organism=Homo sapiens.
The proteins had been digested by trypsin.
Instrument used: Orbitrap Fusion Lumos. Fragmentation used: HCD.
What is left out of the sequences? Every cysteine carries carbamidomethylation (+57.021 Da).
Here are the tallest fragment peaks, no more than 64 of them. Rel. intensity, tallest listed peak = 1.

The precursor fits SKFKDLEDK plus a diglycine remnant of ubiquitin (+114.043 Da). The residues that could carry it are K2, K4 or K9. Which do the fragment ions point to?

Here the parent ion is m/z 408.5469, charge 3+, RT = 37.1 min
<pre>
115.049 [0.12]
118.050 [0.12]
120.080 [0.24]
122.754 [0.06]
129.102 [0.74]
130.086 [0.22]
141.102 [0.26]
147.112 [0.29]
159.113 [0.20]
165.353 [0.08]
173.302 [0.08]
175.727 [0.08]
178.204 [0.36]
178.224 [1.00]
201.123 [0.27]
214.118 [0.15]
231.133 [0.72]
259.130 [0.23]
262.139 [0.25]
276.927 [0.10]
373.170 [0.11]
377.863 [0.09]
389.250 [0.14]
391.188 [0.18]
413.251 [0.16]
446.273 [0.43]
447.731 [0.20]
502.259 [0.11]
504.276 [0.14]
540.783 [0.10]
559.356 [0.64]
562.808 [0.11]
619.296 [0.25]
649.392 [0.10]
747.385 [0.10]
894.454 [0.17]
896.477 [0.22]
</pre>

Checked against y7++ at 447.731, y6 at 747.385 and y7 at 894.454: K2 fits, no fit for K4. The ion evidence from y1 at 147.112, y2 at 262.139 and y5 at 619.296 matches a modified K2 and not a modification on K9. The modified residue is K2: SK(+114.04)FKDLEDK.

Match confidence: 0.99
Peak assignments: {"129.10": "y1-H2O", "147.11": "y1", "619.30": "y5", "262.14": "y2", "120.08": "imm(F)", "130.09": "y1-NH3", "447.73": "y7++", "391.19": "y3", "894.45": "y7", "504.28": "y4", "373.17": "y3-H2O", "747.39": "y6"}